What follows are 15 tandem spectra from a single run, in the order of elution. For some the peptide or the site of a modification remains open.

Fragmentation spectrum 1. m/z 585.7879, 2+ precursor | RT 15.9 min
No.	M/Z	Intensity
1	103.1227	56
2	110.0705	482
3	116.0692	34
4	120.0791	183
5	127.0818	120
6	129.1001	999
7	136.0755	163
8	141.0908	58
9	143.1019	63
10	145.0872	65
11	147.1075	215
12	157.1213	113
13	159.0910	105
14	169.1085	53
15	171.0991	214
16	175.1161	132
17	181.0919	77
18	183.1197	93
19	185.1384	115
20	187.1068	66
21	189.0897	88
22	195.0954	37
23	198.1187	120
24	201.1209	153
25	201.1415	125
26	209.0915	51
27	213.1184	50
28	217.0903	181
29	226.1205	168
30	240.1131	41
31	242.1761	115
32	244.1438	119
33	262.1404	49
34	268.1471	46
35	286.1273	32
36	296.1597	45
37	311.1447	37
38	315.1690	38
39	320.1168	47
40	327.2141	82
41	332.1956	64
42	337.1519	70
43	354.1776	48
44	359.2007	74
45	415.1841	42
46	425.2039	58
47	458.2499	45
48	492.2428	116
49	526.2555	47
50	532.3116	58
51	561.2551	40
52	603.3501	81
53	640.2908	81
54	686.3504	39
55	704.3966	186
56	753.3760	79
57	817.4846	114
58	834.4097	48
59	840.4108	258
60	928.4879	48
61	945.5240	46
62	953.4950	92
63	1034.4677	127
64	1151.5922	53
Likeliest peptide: TDISINTYDK selected as M+1 - highly likely, 90%
Peak identities:
imm Y	136.0755
a2	189.0897
y2	262.1404
y3	425.2039
y4	526.2555
y5	640.2908
y6	753.3760
y7	840.4108
y8	953.4950

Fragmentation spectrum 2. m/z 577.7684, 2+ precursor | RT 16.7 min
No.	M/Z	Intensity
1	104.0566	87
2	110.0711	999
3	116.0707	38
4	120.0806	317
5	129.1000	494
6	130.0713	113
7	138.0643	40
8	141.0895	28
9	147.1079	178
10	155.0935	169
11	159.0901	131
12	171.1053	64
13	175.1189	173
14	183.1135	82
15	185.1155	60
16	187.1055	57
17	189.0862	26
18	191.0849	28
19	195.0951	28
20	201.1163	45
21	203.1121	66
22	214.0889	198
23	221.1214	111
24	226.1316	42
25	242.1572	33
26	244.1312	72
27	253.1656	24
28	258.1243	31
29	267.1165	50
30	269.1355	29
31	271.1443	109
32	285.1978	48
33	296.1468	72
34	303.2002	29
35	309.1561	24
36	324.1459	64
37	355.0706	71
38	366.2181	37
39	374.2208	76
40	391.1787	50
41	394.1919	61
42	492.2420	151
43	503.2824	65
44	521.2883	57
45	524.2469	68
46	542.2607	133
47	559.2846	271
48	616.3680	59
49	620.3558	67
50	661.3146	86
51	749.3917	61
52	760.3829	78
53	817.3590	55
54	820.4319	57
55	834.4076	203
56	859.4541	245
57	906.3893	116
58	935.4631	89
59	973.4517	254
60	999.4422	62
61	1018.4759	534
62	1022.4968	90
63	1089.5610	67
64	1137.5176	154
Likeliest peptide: MSDAEVAQFR selected as M+1 - highly likely, 90%
Peak identities:
imm F	120.0806
y1	175.1189
a2	191.0849
y4	521.2883
y5	620.3558
y6	749.3917
y7	820.4319
y8	935.4631
y9	1022.4968

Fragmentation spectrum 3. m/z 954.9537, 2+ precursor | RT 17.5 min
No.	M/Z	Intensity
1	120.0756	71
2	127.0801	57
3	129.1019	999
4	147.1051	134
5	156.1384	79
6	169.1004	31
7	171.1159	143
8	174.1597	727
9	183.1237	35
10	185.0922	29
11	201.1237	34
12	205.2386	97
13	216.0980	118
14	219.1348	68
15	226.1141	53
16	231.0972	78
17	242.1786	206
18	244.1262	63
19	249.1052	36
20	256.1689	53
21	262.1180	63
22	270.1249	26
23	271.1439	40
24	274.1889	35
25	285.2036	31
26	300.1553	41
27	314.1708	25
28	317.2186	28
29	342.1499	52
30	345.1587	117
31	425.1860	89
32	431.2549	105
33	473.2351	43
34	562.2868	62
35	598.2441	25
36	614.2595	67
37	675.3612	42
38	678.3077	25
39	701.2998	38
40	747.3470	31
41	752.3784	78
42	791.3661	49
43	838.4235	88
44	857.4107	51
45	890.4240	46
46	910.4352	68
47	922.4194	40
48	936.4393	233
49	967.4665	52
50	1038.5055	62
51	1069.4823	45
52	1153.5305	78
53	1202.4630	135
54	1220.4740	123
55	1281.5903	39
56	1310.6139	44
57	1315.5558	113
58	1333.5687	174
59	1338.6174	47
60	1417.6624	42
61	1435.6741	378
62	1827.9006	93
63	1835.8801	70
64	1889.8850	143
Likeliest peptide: ITSGNPGQDAEYLSAQEK selected as M+1 - highly likely, 90%
Peak identities:
y1-H2O	129.1019
b5	473.2351
y5	562.2868
y6	675.3612
y7	838.4235
y8	967.4665
y9	1038.5055
y10	1153.5305
y11	1281.5903
y12	1338.6174
y13-H2O	1417.6624
y13	1435.6741

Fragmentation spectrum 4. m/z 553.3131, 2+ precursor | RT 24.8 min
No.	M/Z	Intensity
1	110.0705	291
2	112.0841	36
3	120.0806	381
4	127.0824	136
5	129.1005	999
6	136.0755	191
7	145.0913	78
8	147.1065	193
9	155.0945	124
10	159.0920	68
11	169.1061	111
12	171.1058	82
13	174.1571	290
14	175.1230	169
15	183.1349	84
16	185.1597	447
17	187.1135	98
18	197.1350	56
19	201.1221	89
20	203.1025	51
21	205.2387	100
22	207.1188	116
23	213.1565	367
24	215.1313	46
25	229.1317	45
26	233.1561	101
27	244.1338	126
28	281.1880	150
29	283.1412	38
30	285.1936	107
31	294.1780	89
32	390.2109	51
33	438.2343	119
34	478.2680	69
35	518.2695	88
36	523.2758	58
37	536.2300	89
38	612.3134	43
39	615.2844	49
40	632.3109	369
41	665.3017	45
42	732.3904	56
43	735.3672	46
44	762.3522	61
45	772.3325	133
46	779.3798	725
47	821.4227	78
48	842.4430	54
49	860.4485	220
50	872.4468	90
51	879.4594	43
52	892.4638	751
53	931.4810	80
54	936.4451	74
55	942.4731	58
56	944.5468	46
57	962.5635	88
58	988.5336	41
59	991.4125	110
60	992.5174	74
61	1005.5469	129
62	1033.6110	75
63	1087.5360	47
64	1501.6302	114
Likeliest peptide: VLLFNQQSR selected as M+1 - almost certain, 99%
Peak identities:
imm F	120.0806
y3	390.2109
y4	518.2695
y5-NH3	615.2844
y5	632.3109
y6-NH3	762.3522
y6	779.3798
y7	892.4638
y8	1005.5469

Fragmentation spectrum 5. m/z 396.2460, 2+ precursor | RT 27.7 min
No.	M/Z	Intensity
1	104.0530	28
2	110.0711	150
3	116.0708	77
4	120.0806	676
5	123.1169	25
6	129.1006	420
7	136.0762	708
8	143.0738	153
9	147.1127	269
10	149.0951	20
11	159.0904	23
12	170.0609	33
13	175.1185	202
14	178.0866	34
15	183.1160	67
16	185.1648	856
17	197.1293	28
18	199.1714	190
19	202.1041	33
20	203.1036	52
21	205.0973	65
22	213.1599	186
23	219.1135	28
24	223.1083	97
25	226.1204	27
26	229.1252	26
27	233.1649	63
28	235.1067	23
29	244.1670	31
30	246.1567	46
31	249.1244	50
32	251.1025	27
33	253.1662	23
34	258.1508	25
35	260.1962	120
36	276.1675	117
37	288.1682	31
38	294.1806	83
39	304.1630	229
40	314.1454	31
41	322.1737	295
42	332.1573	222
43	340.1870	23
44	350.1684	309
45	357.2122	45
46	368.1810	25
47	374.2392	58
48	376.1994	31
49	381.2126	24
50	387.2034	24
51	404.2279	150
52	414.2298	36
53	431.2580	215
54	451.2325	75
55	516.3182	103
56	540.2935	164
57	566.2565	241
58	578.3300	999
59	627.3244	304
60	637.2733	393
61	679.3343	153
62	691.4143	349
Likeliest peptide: VLFGNLK selected as M+1 - almost certain, 99%
Peak identities:
imm F	120.0806
y1-H2O	129.1006
y1	147.1127
a2	185.1648
b2	213.1599
y2	260.1962
y3-NH3	357.2122
y3	374.2392
y4-NH3	414.2298
y4	431.2580
y5	578.3300
y6	691.4143

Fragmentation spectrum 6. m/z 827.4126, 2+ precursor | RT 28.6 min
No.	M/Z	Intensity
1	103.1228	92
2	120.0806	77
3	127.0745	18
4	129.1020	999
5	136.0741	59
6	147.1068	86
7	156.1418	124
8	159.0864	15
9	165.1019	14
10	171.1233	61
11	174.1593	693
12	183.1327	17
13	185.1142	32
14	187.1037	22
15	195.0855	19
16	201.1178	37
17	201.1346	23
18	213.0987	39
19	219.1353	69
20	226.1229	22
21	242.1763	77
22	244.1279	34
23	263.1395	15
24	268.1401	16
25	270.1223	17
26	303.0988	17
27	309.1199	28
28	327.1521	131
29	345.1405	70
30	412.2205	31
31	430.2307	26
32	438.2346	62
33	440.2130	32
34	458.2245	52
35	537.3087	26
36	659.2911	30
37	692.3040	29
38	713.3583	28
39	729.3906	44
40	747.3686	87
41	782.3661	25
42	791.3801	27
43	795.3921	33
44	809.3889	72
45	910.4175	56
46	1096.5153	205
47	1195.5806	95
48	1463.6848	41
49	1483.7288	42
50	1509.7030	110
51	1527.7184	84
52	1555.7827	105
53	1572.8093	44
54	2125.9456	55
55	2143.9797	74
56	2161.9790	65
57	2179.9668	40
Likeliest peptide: ETNLVSVDEEVYQK selected as M+1 - highly likely, 90%
Peak identities:
y1-H2O	129.1020
imm Y	136.0741
b3	345.1405
a4	430.2307
y3	438.2346
b4-H2O	440.2130
b4	458.2245
y4	537.3087
y6	795.3921
y7	910.4175
y9	1096.5153
y10	1195.5806

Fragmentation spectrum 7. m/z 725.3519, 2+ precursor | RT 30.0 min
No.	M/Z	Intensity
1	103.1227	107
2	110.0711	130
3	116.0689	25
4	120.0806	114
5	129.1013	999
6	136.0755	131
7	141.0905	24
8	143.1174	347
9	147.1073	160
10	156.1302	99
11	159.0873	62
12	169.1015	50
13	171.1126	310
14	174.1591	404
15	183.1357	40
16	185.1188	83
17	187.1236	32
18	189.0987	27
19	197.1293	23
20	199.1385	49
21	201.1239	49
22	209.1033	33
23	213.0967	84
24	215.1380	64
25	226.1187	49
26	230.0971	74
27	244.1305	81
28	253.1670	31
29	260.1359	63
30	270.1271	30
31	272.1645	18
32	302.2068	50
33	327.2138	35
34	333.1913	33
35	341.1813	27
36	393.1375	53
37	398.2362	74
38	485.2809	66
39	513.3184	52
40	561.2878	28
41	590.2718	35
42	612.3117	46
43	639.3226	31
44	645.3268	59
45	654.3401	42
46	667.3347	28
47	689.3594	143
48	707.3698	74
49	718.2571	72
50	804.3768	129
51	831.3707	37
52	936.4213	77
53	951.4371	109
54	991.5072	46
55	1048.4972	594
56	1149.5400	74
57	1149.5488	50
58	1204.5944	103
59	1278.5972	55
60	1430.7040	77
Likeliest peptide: AVETPFDQDDLAK selected as M+1 - almost certain, 99%
Peak identities:
imm F	120.0806
y1-H2O	129.1013
a2	143.1174
b2	171.1126
y2-NH3	201.1239
a3	272.1645
y5	561.2878
b6	645.3268
y6	689.3594
y7	804.3768
y8	951.4371
y9	1048.4972
y10	1149.5400
y11	1278.5972

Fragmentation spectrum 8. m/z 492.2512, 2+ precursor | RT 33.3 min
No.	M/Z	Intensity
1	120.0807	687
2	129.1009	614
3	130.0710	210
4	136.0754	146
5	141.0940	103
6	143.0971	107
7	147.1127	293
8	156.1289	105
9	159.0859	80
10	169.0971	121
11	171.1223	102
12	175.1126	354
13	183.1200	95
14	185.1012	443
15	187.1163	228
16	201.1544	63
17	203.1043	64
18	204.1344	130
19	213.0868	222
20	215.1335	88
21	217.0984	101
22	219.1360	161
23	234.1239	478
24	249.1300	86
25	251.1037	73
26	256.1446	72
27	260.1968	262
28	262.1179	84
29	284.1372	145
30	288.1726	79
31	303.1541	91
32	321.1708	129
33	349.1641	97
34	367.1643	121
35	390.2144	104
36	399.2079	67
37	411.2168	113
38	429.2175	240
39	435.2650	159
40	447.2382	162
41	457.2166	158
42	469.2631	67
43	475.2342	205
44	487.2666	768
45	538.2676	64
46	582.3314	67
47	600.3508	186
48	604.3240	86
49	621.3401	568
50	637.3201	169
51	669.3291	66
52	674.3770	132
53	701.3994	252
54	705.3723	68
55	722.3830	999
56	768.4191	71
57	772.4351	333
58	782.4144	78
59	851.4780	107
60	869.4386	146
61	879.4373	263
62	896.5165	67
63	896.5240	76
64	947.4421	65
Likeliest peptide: NFTGEFLR - highly likely, 95%
Peak identities:
imm F	120.0807
a2	234.1239
b2	262.1179
y3	435.2650
y5	621.3401
y6	722.3830
y7	869.4386

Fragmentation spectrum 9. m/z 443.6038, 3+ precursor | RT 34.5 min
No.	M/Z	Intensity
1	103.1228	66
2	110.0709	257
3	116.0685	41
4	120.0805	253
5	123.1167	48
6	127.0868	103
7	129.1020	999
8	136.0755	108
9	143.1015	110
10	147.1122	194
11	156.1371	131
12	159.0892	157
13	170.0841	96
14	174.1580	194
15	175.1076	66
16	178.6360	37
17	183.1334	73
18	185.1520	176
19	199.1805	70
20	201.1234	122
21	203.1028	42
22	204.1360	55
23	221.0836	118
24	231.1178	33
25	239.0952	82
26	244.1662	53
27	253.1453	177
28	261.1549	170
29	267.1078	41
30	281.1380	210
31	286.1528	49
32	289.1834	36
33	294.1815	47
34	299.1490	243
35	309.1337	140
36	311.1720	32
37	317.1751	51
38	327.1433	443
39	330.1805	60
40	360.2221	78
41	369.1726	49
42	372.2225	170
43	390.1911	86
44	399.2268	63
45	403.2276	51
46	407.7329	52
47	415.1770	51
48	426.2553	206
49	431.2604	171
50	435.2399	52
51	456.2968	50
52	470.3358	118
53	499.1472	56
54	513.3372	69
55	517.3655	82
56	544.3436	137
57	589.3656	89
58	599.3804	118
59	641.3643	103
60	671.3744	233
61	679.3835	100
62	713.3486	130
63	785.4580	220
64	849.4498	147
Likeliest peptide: KLSDGGLLIAVGGK selected as M+1 - highly likely, 90%
Peak identities:
y1-H2O	129.1020
y1	147.1122
y2	204.1360
y3	261.1549
y4	360.2221
y5	431.2604
y6	544.3436
b7	671.3744

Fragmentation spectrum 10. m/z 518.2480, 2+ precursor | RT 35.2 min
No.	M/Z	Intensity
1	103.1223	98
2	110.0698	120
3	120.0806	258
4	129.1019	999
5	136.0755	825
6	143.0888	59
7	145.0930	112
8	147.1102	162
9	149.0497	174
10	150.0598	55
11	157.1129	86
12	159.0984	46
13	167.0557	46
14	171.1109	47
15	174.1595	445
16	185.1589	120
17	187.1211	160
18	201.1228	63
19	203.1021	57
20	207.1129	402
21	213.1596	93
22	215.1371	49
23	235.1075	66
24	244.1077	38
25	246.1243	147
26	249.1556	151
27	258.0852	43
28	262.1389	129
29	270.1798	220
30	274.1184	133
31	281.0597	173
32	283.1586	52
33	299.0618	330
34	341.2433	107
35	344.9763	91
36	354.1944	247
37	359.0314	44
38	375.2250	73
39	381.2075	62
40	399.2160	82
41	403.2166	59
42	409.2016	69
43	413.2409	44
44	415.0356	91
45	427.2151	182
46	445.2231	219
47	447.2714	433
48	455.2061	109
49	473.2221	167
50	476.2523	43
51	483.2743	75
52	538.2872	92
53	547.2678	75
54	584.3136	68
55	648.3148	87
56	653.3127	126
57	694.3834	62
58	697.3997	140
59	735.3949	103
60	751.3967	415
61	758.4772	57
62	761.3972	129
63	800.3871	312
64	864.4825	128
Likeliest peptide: AYFDYLDK selected as M+1 - highly likely, 95%
Peak identities:
imm F	120.0806
y1-H2O	129.1019
imm Y	136.0755
y1	147.1102
a2	207.1129
b2	235.1075
y2	262.1389
y3	375.2250
y7-H2O^2+	473.2221
y4	538.2872
y5	653.3127
y6	800.3871

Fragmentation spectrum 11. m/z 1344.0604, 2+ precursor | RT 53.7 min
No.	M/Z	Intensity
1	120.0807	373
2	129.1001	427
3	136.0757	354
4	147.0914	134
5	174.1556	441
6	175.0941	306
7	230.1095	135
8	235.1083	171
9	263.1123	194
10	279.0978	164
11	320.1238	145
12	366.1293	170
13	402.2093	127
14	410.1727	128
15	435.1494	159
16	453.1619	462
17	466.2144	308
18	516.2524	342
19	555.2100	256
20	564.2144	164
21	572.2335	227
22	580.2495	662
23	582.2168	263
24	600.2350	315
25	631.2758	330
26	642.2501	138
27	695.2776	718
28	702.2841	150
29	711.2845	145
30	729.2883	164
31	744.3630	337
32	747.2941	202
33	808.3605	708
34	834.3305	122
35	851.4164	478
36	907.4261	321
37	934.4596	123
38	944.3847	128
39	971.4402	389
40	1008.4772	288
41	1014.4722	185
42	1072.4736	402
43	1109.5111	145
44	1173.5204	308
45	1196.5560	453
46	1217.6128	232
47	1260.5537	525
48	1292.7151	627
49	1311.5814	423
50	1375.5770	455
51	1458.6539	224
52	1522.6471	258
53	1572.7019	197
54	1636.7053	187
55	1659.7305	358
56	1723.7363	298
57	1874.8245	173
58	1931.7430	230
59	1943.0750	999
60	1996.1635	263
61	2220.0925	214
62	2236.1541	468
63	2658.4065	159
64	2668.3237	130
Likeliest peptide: SSYDFFSQSNFDSTTYLDNGM[+15.9949]SR selected as M+2 - almost certain, 99%
Peak identities:
imm F	120.0807
imm Y	136.0757
internal FS	235.1083
internal YD	279.0978
b3-H2O	320.1238
internal SYD	366.1293
y4-CH4SO	402.2093
internal DFF	410.1727
b4-H2O	435.1494
b4	453.1619
y4	466.2144
y5-CH4SO	516.2524
a5	572.2335
y5	580.2495
b5-H2O	582.2168
b5	600.2350
y6-CH4SO	631.2758
y6	695.2776
b6-H2O	729.2883
y7-CH4SO	744.3630
b6	747.2941
y7	808.3605
b7	834.3305
y8-CH4SO	907.4261
b8-H2O	944.3847
y9-CH4SO	1008.4772
y9	1072.4736
y10	1173.5204
y11-CH4SO	1196.5560
y11	1260.5537
y12-CH4SO	1311.5814
y12	1375.5770
y13-CH4SO	1458.6539
y13	1522.6471
y14-CH4SO	1572.7019
y14	1636.7053
y15-CH4SO	1659.7305
y15	1723.7363
y17-CH4SO	1874.8245

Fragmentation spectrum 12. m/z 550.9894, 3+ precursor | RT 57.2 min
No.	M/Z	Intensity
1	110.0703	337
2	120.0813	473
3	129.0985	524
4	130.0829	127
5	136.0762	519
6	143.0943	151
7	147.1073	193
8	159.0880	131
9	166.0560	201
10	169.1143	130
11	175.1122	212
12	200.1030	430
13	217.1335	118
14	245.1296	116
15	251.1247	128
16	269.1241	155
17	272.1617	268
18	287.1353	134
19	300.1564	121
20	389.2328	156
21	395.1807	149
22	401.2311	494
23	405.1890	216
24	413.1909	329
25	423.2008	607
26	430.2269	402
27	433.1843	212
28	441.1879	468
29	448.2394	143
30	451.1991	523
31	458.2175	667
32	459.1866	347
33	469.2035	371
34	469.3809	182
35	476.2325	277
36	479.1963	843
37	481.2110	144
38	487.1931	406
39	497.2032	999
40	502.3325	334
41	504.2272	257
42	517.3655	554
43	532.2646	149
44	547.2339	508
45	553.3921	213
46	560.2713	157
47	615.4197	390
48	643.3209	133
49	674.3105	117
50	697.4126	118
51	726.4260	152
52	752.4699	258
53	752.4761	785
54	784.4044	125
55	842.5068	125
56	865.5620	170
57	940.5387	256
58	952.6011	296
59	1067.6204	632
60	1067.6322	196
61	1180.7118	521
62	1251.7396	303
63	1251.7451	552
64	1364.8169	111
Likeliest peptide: AQSIALDSIHILLTR - almost certain, 99%
Peak identities:
imm H	110.0703
b2	200.1030
b3-H2O	269.1241
internal SIA	272.1617
b3	287.1353
internal ALD	300.1564
y4	502.3325
y5	615.4197
y13^2+	726.4260
y6	752.4761
y7	865.5620
y8	952.6011
y9	1067.6204
y10	1180.7118
y11	1251.7396
y12	1364.8169

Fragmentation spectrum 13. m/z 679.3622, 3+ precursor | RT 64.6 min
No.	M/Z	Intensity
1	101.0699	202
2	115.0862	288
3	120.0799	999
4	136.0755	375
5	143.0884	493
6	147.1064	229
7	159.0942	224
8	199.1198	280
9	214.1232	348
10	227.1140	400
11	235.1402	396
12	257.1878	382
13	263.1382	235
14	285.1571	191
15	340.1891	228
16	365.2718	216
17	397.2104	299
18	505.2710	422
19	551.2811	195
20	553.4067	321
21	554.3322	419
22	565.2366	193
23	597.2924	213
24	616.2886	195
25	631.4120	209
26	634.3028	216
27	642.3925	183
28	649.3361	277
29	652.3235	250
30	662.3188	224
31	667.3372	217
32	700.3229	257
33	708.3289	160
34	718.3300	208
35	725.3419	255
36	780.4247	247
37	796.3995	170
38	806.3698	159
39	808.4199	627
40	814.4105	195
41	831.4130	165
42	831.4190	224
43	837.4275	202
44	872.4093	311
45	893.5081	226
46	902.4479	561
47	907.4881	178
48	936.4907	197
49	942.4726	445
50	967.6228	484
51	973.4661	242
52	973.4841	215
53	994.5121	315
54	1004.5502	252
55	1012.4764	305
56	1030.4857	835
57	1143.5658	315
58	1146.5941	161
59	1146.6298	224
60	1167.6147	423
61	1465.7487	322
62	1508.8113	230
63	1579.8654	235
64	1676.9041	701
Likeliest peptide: AAAALK[+27.9949]PELLGTFQEYASK - highly likely, 90%
Peak identities:
imm Q	101.0699
a2	115.0862
imm F	120.0799
imm Y	136.0755
b4	285.1571
internal PEL	340.1891
b6	554.3322
y5	597.2924
y6-NH3	708.3289
y6	725.3419
b8	780.4247
y7	872.4093
b9	893.5081
b18-H2O^2+	936.4907
y8	973.4661
y9-H2O	1012.4764
y9	1030.4857
y10	1143.5658
b12-H2O	1146.6298
y13-NH3	1465.7487

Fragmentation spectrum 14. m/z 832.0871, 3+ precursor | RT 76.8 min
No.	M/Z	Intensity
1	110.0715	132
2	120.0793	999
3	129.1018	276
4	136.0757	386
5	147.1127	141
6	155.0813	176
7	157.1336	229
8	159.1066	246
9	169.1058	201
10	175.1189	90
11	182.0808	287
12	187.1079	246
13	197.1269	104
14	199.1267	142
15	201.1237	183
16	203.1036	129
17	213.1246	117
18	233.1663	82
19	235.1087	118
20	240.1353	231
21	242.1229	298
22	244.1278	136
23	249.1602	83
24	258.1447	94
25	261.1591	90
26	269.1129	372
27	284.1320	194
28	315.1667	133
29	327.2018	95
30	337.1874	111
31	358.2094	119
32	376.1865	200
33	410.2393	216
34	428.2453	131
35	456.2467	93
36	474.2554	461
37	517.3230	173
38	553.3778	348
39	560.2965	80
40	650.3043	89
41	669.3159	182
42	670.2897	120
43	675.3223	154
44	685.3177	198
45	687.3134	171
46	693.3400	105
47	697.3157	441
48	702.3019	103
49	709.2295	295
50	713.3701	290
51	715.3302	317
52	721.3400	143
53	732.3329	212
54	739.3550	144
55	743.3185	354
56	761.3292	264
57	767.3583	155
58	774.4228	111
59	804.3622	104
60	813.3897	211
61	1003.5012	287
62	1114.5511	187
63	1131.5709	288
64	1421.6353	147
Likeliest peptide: LFDVIGNPAFGMVQNDLTGNIEK selected as M+2 - more likely than not, 80%; LFDVIGN[+0.9840]PAFGMVQNDLTGNIEK selected as M+1 - less likely, 5%
The extra dalton could be deamidation or an isotope peak.
Peak identities (first sequence):
imm F	120.0793
y1-H2O	129.1018
y1	147.1127
a2	233.1663
y2-H2O	258.1447
b2	261.1591
b3	376.1865
y5	560.2965
y7	774.4228
y9	1003.5012
b11-NH3	1114.5511
b11	1131.5709

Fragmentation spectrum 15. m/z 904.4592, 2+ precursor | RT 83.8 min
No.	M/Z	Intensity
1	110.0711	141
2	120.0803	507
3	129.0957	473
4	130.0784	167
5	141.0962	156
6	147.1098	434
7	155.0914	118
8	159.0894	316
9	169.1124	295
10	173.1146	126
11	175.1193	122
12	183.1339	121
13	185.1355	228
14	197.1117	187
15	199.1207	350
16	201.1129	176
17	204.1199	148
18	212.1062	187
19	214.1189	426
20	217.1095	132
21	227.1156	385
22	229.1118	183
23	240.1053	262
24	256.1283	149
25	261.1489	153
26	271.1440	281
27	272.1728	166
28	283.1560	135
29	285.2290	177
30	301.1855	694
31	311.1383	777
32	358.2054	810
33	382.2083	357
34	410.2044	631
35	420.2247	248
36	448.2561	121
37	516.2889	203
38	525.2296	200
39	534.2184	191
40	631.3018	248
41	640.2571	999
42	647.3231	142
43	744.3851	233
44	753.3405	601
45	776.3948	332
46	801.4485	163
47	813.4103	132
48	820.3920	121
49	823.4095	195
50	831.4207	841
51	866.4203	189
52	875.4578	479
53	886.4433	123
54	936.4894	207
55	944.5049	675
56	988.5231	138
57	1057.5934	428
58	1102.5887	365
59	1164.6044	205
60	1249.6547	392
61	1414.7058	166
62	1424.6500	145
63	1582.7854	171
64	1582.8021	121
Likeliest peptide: LN[+0.9840]GSWFNIVEQVSWK - more likely than not, 70%; LNGSWFNIVEQVSWK selected as M+1 - less likely, 10%
The extra dalton could be deamidation or an isotope peak.
Peak identities (first sequence):
imm F	120.0803
imm W	159.0894
y3	420.2247
y6	776.3948
y7	875.4578
y9	1102.5887
y10	1249.6547

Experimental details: Digest: trypsin.